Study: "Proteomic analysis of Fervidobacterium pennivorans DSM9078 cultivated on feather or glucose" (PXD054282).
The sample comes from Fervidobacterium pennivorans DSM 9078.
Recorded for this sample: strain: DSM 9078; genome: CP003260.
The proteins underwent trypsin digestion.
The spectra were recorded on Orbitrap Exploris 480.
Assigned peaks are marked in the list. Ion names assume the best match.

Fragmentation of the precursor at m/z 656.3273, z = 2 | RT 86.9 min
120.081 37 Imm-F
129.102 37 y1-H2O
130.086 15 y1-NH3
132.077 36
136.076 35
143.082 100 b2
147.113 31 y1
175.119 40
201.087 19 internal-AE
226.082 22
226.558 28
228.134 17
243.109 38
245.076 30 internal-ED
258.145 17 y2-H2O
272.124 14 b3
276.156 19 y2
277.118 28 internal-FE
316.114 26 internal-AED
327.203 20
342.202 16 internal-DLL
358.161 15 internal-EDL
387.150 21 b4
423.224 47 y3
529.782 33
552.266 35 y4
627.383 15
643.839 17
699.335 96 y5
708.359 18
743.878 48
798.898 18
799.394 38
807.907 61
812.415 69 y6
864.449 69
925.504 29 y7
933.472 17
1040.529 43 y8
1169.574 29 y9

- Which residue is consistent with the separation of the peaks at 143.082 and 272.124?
  gap=129.042; residue=glutamate (E); residue mass=129.043

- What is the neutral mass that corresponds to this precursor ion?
  1310.640 Da; that is (m/z − 1.00728) times 2.

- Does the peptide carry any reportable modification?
  Negative.

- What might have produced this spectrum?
  AAEDLLFEFEK
Confidence: high

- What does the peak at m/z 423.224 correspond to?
  m/z 423.224 is labelled y3, which refers to the last 3 residues (FEK), charge 1+.

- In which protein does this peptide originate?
  WxcM-like protein,NAD dependent epimerase/dehydratase family protein (Ferpe_0105, H9U9S4), residues 109 to 119.

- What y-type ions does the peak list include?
  y1, y2, y3, y4, y5, y6, y7, y8 and y9.

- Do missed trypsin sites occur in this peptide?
  The peptide contains none.